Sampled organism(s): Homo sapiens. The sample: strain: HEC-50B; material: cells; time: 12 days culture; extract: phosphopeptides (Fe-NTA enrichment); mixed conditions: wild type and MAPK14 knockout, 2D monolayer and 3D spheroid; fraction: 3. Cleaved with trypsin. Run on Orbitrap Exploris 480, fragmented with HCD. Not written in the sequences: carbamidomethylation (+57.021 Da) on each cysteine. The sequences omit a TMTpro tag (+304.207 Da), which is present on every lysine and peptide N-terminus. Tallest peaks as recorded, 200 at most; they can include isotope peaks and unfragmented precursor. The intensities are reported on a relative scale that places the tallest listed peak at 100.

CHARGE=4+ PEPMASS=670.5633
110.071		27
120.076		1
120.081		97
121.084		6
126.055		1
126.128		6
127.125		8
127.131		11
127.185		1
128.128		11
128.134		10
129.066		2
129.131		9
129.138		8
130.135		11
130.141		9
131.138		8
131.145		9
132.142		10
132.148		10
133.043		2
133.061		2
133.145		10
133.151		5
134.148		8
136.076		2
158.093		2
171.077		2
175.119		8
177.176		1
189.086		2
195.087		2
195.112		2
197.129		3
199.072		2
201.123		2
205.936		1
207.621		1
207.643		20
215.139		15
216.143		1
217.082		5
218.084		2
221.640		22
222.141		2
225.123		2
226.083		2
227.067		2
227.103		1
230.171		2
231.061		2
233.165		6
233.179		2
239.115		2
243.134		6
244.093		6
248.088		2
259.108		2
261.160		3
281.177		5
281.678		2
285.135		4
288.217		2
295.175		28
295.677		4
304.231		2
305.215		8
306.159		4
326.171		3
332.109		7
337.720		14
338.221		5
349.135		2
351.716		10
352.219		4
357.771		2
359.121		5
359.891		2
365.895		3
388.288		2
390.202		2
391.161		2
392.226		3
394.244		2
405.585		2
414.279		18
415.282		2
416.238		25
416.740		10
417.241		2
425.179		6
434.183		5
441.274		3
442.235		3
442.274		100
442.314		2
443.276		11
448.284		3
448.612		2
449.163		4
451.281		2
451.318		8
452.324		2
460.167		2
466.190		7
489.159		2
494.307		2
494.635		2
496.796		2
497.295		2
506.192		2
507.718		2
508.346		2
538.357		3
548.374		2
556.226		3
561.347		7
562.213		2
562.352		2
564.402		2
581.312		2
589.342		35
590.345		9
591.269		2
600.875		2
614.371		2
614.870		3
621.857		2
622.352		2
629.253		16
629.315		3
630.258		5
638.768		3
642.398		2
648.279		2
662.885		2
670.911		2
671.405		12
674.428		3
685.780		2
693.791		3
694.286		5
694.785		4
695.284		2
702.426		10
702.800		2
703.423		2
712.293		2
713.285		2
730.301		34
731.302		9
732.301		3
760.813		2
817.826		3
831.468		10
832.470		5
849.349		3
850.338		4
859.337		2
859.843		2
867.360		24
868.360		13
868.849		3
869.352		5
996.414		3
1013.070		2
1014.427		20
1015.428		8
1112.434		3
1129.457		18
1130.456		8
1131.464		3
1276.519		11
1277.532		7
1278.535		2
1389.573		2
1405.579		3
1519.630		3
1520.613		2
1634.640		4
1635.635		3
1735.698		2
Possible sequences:
#1 HFIEITDDQFDFHTYCMR, 99%
Modifications: only the fixed ones
Elemental formula: C114[13C]7H172N28[15N]2O35S2
Error: +0.8 ppm
Matched intensity: 82%
Bond coverage: 16 of 17
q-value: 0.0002
Source protein: N-alpha-acetyltransferase 15, NatA auxiliary subunit (NAA15, Q9BXJ9)
Protein positions: 514-531
Protein's organism: Homo sapiens
Residues the ladder does not order: none
Ions assigned: 110.071 [imm H]; 120.081 [imm F]; 121.084 [imm F iso1]; 126.128 [tag reporter]; 127.125 [tag reporter]; 127.131 [tag reporter]; 128.128 [tag reporter]; 128.134 [tag reporter]; 129.131 [tag reporter]; 129.138 [tag reporter]; 130.135 [tag reporter]; 130.141 [tag reporter]; 131.138 [tag reporter]; 131.145 [tag reporter]; 132.142 [tag reporter]; 132.148 [tag reporter]; 133.043 [imm C(cam)]; 133.145 [tag reporter]; 133.151 [tag reporter]; 134.148 [tag reporter]; 136.076 [imm Y]; 158.093 [y1-NH3]; 175.119 [y1]; 189.086 [int. TD-CO]; 197.129 [int. IT-H2O]; 199.072 [int. TD-H2O]; 215.139 [int. IT]; 216.143 [int. IT iso1]; 217.082 [int. TD]; 218.084 [int. TD iso1]; 221.640 [b1 2+]; 222.141 [b1 2+ iso1]; 225.123 [int. IE-H2O]; 231.061 [int. DD]; 233.165 [int. FI-CO]; 239.115 [int. HT]; 243.134 [int. IE]; 244.093 [int. DQ]; 261.160 [int. FI]; 285.135 [int. FH]; 295.175 [b2 2+]; 295.677 [b2 2+ iso1]; 305.215 [cleaved tag]; 306.159 [y2]; 332.109 [int. TDD]; 351.716 [b3 2+]; 352.219 [b3 2+ iso1]; 359.121 [int. DDQ]; 390.202 [int. FIE]; 391.161 [int. DQF]; 414.279 [a1]; 415.282 [a1 iso1]; 416.238 [b4 2+]; 416.740 [b4 2+ iso1]; 417.241 [b4 2+ iso2]; 425.179 [y6-H2O 2+]; 434.183 [y6 2+]; 442.274 [b1]; 443.276 [b1 iso1]; 449.163 [y3-NH3]; 460.167 [int. TDDQ]; 466.190 [y3]; 506.192 [int. DDQF]; 507.718 [y7 2+]; 556.226 [y8-H2O 2+]; 561.347 [a2]; 562.352 [a2 iso1]; 589.342 [b2]; 590.345 [b2 iso1]; 629.253 [y4]; 630.258 [y4 iso1]; 638.768 [y9 2+]; 674.428 [a3]; 693.791 [y10-H2O 2+]; 694.286 [y10-NH3 2+]; 694.785 [y10-NH3 2+ iso1]; 695.284 [y10-NH3 2+ iso2]; 702.426 [b3]; 702.800 [y10 2+]; 703.423 [b3 iso1]; 712.293 [y5-H2O]; 730.301 [y5]; 731.302 [y5 iso1]; 732.301 [y5 iso2]; 817.826 [y12 2+]; 831.468 [b4]; 832.470 [b4 iso1]; 849.349 [y6-H2O]; 850.338 [y6-NH3]; 859.337 [y13-H2O 2+]; 859.843 [y13-H2O 2+ iso1]; 867.360 [y6]; 868.360 [y6 iso1]; 996.414 [y7-H2O]; 1014.427 [y7]; 1015.428 [y7 iso1]; 1112.434 [y8-NH3]; 1129.457 [y8]; 1130.456 [y8 iso1]; 1131.464 [y8 iso2]; 1276.519 [y9]; 1277.532 [y9 iso1]; 1278.535 [y9 iso2]; 1634.640 [y12]; 1635.635 [y12 iso1]; 1735.698 [y13]